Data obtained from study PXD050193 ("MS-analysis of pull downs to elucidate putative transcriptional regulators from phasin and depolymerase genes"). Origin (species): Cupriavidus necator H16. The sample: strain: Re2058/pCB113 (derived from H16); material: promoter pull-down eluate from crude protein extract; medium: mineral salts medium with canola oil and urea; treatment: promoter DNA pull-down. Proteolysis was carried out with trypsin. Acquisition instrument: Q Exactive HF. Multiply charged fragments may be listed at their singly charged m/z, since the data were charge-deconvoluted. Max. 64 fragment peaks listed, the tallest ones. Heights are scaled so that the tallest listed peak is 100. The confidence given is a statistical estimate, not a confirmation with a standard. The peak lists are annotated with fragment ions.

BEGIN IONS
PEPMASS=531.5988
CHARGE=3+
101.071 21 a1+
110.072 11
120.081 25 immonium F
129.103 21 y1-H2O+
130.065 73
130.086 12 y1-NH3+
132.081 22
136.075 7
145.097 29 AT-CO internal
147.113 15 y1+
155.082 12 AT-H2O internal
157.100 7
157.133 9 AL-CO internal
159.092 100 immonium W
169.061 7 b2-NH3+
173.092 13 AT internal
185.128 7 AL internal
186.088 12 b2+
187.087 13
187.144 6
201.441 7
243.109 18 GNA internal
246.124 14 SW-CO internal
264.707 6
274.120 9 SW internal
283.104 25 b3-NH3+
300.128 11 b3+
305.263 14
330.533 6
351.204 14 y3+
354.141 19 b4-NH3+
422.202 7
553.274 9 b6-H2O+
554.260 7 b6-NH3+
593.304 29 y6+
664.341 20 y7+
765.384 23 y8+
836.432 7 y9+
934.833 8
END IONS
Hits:
* QGNALSWATAGGQGFK: confident, 99%
Modified residues: none; Molecular formula: C70H105N21O22; Precursor error: +0.2 ppm; Explained intensity: 72%; Cleavages seen: 8 of 15; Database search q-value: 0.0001; Organism: Cupriavidus necator; Order taken from the database: Q1-G2, A4-W7, G11-Q13, G14-F15